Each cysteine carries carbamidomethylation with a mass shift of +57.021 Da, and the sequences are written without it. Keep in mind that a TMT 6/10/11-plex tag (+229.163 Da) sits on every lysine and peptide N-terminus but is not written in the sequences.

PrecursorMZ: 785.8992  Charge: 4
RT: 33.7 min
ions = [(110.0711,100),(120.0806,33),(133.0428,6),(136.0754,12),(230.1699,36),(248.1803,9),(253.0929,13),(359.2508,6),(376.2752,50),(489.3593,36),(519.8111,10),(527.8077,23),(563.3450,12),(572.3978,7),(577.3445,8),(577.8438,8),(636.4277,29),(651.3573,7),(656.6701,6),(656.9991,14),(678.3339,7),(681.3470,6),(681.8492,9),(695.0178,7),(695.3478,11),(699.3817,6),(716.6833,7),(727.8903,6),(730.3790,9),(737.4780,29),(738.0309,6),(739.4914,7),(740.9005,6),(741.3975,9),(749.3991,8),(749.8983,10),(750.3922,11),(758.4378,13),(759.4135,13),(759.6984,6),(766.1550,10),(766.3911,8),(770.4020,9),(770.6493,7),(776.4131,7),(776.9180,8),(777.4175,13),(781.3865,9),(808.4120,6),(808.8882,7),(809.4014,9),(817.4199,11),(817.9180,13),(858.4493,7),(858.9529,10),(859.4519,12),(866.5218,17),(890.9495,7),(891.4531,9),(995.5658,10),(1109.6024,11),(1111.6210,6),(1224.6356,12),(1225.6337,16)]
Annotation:
376.28: y1
489.36: y2
636.43: y3
737.48: y4
866.52: y5
995.57: y6
1109.60: y7
1224.64: y8
681.35: y9++
527.81: b7++
577.34: b8++
781.39: b11++
359.25: y1-NH3
808.41: b12-NH3++
253.09: int HD
110.07: imm. H
120.08: imm. F
133.04: imm. C(cam)
230.17: intact tag
577.84: b8++ M+1
681.85: y9++ M+1
1225.63: y8 M+1
Proposed sequence: LVRP(+15.99)EVDVM(+15.99)CTAFHDNEETFLK (0.60)

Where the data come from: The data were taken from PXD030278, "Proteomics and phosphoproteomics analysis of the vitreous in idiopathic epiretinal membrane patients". The sample under study is from Homo sapiens. The sample: material: vitreous humor. The proteins were cleaved with trypsin. Tandem mass spectra were obtained on Orbitrap Exploris 480 by means of HCD fragmentation.